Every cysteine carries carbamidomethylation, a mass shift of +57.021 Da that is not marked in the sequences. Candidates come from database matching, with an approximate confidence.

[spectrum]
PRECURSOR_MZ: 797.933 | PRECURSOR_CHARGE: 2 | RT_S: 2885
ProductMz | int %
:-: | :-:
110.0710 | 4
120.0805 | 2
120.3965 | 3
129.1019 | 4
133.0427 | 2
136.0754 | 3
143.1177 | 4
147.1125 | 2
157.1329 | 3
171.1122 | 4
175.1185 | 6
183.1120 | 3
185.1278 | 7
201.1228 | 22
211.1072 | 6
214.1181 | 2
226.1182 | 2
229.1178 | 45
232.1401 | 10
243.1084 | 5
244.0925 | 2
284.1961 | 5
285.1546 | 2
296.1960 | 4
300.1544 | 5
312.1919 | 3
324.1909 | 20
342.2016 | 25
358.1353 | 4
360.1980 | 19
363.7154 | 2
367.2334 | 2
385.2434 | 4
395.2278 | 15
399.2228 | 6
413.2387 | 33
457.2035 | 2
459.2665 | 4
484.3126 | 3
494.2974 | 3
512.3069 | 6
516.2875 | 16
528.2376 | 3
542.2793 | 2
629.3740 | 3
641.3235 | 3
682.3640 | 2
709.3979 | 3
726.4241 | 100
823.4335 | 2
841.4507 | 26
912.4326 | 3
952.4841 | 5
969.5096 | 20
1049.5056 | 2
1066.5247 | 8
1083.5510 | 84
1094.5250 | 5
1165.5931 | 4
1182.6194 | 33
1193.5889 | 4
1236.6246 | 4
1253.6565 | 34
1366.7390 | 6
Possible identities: {"EVIAVNQDPLGVQGR": "99%"}
Mods: none | Molecular formula: C68H115N21O23 | Monoisotopic mass: 1593.8475 Da | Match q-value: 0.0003 | Observed mass: 1593.851 Da | Order not shown by the fragments: E1-V2
Explained peaks:
175.12,y1
232.14,y2
360.20,y3
459.27,y4
516.29,y5
629.37,y6
726.42,y7
363.72,y7++
841.45,y8
969.51,y9
1083.55,y10
542.28,y10++
1182.62,y11
1253.66,y12
1366.74,y13
229.12,b2
342.20,b3
413.24,b4
512.31,b5
709.40,y7-NH3
823.43,y8-H2O
952.48,y9-NH3
1066.52,y10-NH3
1165.59,y11-NH3
1236.62,y12-NH3
211.11,b2-H2O
324.19,b3-H2O
395.23,b4-H2O
494.30,b5-H2O
201.12,a2
385.24,a4
484.31,a5
143.12,internal-AV-CO
157.13,internal-IA-CO
171.11,internal-AV
185.13,internal-IA
214.12,internal-VN
243.11,internal-NQ
244.09,internal-QD
284.20,internal-VIA
285.15,internal-AVN
358.14,internal-NQD
367.23,internal-PLGV
457.20,internal-VNQD

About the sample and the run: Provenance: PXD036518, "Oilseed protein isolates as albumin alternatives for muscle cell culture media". Protein cleavage by trypsin. Mass spectrometer Orbitrap Exploris 480, fragmentation HCD.